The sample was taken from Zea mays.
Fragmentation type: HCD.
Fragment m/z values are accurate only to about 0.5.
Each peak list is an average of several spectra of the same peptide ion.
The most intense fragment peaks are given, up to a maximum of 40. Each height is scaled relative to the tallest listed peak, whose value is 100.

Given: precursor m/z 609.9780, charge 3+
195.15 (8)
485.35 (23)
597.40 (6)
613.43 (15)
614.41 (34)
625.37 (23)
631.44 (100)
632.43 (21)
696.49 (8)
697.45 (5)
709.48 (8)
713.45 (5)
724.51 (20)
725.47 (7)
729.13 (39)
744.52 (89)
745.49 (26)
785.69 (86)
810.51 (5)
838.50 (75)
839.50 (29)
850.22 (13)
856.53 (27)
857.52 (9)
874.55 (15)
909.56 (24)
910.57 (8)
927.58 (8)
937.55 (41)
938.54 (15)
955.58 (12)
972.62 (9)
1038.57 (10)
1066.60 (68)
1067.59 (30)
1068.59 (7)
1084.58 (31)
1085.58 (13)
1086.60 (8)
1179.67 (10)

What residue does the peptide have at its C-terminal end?
Arginine, R.

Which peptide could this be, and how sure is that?
#1 EEIDRVNVEIQQAER (near certain, 99%)

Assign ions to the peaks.
485.35 y4-H2O | 613.43 y5-H2O | 614.41 y5-NH3 | 625.37 b5-H2O | 631.44 y5 | 632.43 y5 isotope | 724.51 b6-H2O | 729.13 y12²⁺ | 744.52 y6 | 745.49 y6 isotope | 785.69 y13²⁺ | 838.50 b7-H2O | 839.50 b7-H2O isotope | 850.22 y14²⁺ | 856.53 b7 | 857.52 b7 isotope | 927.58 a8 | 937.55 b8-H2O | 938.54 b8-H2O isotope | 955.58 b8 | 972.62 y8 | 1066.60 b9-H2O | 1067.59 b9-H2O isotope | 1084.58 b9 | 1085.58 b9 isotope | 1179.67 b10-H2O

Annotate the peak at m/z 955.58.
The identity of the m/z 955.58 peak is b8: the first 8 residues (EEIDRVNV), charge 1+.